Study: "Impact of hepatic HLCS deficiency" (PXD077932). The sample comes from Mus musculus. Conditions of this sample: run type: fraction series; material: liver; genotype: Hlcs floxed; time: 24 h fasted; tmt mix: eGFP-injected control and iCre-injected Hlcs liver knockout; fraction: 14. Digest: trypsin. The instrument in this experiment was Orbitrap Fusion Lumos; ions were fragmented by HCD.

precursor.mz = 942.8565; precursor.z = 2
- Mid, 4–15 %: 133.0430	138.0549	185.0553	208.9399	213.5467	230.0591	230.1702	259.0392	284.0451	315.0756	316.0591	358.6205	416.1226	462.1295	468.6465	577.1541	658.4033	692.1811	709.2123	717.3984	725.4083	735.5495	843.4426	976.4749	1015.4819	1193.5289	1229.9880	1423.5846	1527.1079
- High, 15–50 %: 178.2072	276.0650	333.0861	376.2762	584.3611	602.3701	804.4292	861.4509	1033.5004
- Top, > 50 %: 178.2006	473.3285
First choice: C(cam)DGEDDC(cam)GDGSDEPK(tmt)
Est. probability: 99%
Lower-ranked matches: nothing close
Elemental formula: C68[13C]4H110N19[15N]O35S2 | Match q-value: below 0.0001 | Species: Mus musculus | Stretches of unproven order: C1-D2
What each peak is: 133.0430 (a1), 230.1702 (intact tag), 276.0650 (b2), 315.0756 (b3-H2O), 333.0861 (b3), 376.2762 (y1), 462.1295 (b4), 473.3285 (y2), 577.1541 (b5), 584.3611 (y3-H2O), 602.3701 (y3), 692.1811 (b6), 717.3984 (y4), 804.4292 (y5), 843.4426 (y6-H2O), 861.4509 (y6), 976.4749 (y7), 1015.4819 (y8-H2O), 1033.5004 (y8), 1193.5289 (y9), 1423.5846 (y11)